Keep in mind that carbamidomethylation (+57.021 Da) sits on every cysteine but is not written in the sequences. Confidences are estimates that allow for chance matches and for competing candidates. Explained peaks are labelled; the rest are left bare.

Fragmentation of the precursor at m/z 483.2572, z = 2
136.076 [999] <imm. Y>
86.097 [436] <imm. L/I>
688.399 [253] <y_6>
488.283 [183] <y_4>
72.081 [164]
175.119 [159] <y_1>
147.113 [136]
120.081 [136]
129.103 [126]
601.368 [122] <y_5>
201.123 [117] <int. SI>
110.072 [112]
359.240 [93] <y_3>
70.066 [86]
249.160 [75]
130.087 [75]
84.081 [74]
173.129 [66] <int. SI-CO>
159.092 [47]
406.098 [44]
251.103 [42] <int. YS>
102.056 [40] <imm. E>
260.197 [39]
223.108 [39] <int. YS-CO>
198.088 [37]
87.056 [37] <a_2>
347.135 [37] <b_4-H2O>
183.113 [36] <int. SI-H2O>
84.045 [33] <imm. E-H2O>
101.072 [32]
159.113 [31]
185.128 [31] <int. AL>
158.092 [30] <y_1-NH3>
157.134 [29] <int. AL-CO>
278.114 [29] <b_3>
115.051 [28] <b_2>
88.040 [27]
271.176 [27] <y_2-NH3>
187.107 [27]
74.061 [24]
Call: GGYSIEALR (confident, 99%)
Molecular formula: C42H68N12O14
Monoisotopic mass: 964.4978 Da
Precursor error: +2.1 ppm
Matched intensity: 69%
Species: Caenorhabditis elegans
Precursor neutral mass: 964.500 Da
Order taken from the database: A7-L8

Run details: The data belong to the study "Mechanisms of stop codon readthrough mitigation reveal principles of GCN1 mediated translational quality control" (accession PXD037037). Species listed for the study: Caenorhabditis elegans and Homo sapiens. The proteins underwent trypsin digestion. These are HCD spectra acquired on Q Exactive HF.